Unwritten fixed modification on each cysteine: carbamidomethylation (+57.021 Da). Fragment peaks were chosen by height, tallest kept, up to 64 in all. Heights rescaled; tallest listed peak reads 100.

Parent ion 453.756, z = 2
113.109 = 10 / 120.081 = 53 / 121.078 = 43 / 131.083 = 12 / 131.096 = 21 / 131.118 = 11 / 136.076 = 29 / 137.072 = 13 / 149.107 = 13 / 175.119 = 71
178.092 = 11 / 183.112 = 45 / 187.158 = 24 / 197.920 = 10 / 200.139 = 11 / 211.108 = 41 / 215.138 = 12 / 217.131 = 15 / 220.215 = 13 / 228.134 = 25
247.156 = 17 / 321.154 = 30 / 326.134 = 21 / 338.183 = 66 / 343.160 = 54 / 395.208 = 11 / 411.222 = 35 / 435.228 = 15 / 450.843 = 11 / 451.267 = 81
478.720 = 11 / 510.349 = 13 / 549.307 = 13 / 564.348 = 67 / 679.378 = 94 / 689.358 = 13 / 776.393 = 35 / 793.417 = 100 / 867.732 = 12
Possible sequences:
- LNDLIYR (very high, 99%)
PTMs: none
Bond coverage: 6 of 6
From protein: V-type proton ATPase catalytic subunit A (LOC112273461, A0A2K1IVD6)
Residues: 578-584
Neutral mass: 905.497 Da
Residues the ladder does not order: none
Peak assignments:
113.109 = 10 ? / 120.081 = 53 ? / 121.078 = 43 ? / 131.083 = 12 ? / 131.096 = 21 ? / 131.118 = 11 ? / 136.076 = 29 imm. Y / 137.072 = 13 ? / 149.107 = 13 ? / 175.119 = 71 y1
178.092 = 11 ? / 183.112 = 45 ? / 187.158 = 24 ? / 197.920 = 10 ? / 200.139 = 11 a2 / 211.108 = 41 b2-NH3 / 215.138 = 12 ? / 217.131 = 15 ? / 220.215 = 13 ? / 228.134 = 25 b2
247.156 = 17 ? / 321.154 = 30 y2-NH3 / 326.134 = 21 b3-NH3 / 338.183 = 66 y2 / 343.160 = 54 b3 / 395.208 = 11 ? / 411.222 = 35 ? / 435.228 = 15 ? / 450.843 = 11 ? / 451.267 = 81 y3
478.720 = 11 ? / 510.349 = 13 ? / 549.307 = 13 ? / 564.348 = 67 y4 / 679.378 = 94 y5 / 689.358 = 13 ? / 776.393 = 35 y6-NH3 / 793.417 = 100 y6 / 867.732 = 12 ?

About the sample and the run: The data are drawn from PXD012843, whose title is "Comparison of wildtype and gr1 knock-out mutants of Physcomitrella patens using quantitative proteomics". Biological source: Physcomitrium patens. Conditions of this sample: material: protonema; treatment: high light; time: 1 h; mixed genotypes: wild type background (plastid roGFP2 sensor line) and gr1 knockout. The digestion used trypsin. Fragment spectra were generated by HCD and measured on Q Exactive.